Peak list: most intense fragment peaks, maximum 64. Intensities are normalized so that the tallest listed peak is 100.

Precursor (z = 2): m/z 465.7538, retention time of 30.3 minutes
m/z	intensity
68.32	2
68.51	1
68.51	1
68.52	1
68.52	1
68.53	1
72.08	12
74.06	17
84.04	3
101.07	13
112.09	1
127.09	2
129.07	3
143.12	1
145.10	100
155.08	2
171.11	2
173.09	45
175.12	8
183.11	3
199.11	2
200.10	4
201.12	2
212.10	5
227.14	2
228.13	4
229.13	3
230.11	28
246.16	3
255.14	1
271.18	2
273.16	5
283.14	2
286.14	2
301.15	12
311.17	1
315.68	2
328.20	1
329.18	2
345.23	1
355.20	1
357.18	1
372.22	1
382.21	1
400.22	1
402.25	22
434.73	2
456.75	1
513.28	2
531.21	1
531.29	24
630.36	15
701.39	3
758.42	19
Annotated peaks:
72.08: imm V
74.06: a1
84.04: imm E-H2O
101.07: int(AG-CO)
112.09: imm R-NH3
129.07: int(AG)
143.12: int(AV-CO)
145.10: a2
155.08: b2-H2O
171.11: int(AV)
173.09: b2
175.12: y1
200.10: int(AGA)
212.10: b3-H2O
228.13: int(GAV)
229.13: y2-NH3
230.11: b3
246.16: y2
273.16: a4
283.14: b4-H2O
286.14: int(VEG)
301.15: b4
315.68: y6^2
328.20: y3-NH3
345.23: y3
357.18: int(GAVE)
372.22: a5
382.21: b5-H2O
400.22: b5
402.25: y4
456.75: parent-H2O^2
513.28: y5-H2O
531.29: y5
630.36: y6
701.39: y7
758.42: y8
Match: TAGAVEGVAR, 99%
Modifications: none
Chemical formula: C38H67N13O14
Theoretical neutral mass: 929.4930 Da
Precursor mass error: +0.0 ppm
Share of listed intensity explained: 93%
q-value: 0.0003
Protein: Uncharacterized protein (CHLRE_03g179901v5, A0A2K3DXQ3)
Species: Chlamydomonas reinhardtii
Order not fixed by the main ion series: T1-A2

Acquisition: The sample under study is from Chlamydomonas reinhardtii. Methanol/ammonium acetate precipitation, DTT reduction, iodoacetamide alkylation, trypsin digestion; nanoLC (C18, 160 min gradient) on Q Exactive Plus, positive mode DDA, HCD top10. For digestion, trypsin was used.